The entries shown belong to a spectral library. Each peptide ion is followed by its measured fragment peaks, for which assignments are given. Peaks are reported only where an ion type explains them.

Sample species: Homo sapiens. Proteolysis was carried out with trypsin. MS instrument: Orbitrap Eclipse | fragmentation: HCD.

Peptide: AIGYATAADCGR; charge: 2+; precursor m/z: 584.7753
136.075 52 immonium Y
157.133 84 a(2)
158.092 6 y(1)-NH3
175.118 19 y(1)
185.128 34 b(2)
226.119 13 internal ATA-H2O
242.150 22 b(3)
244.130 10 internal ATA
258.108 8 internal AAD
292.131 16 internal GYA
315.170 9 internal ATAA
335.153 29 y(3)
405.212 11 b(4)
450.176 7 y(4)
483.707 8 y(10)-H2O^2
521.219 25 y(5)
592.253 33 y(6)
693.302 55 y(7)
746.328 7 y(8)-H2O
764.337 76 y(8)
927.399 12 y(9)
984.423 100 y(10)
Certainty: 99%

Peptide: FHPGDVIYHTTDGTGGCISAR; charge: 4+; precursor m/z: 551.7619
120.080 9 immonium F
136.075 5 immonium Y
175.118 23 y(1)
223.640 6 y(4)^2
246.157 8 y(2)
257.139 21 a(2)
270.111 7 internal PGD
285.135 100 b(2)
316.160 5 y(3)-NH3
333.189 83 y(3)
369.178 7 internal PGDV
446.273 46 y(4)
482.261 5 internal PGDVI
549.284 24 y(5)
606.301 25 y(6)
635.302 10 b(6)-H2O
653.304 12 b(6)
663.327 39 y(7)
692.328 7 b(12)^2
720.833 12 b(13)^2
828.383 8 b(16)^2
Certainty: 99%

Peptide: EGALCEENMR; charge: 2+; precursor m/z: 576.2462
157.133 5 internal AL-CO
158.092 2 y(1)-NH3
159.075 2 a(2)
169.060 7 b(2)-H2O
175.119 10 y(1)
185.129 3 internal AL
187.071 14 b(2)
230.112 2 a(3)
233.058 3 internal CE
240.098 5 b(3)-H2O
244.091 2 internal EN
258.108 20 b(3)
288.140 2 internal ALC
289.134 3 y(2)-NH3
306.160 4 y(2)
346.145 1 internal LCE
371.199 1 b(4)
403.176 3 y(3)-NH3
420.204 10 y(3)
438.688 1 y(7)-H2O^2
447.696 2 y(7)^2
456.192 14 b(5)-H2O
474.208 2 b(5)
549.246 19 y(4)
567.248 2 prec-H2O^2
660.283 5 y(5)-H2O
661.269 2 y(5)-NH3
678.289 36 y(5)
763.286 6 y(6)-H2O
781.298 100 y(6)
894.382 27 y(7)
965.418 7 y(8)
1022.433 3 y(9)
Certainty: 99%

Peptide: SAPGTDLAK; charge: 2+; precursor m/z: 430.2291
129.102 27 y(1)-H2O
130.086 15 y(1)-NH3
131.081 42 a(2)
147.112 30 y(1)
159.076 16 b(2)
201.123 100 y(2)-NH3
218.150 9 y(2)
226.117 4 internal APG
256.133 4 b(3)
274.105 4 internal GTD
331.232 10 y(3)
351.195 97 y(7)^2
371.157 22 internal PGTD
446.255 3 y(4)
484.237 8 internal PGTDL
547.309 7 y(5)
555.276 4 internal PGTDLA
604.326 40 y(6)
701.379 33 y(7)
Certainty: 99%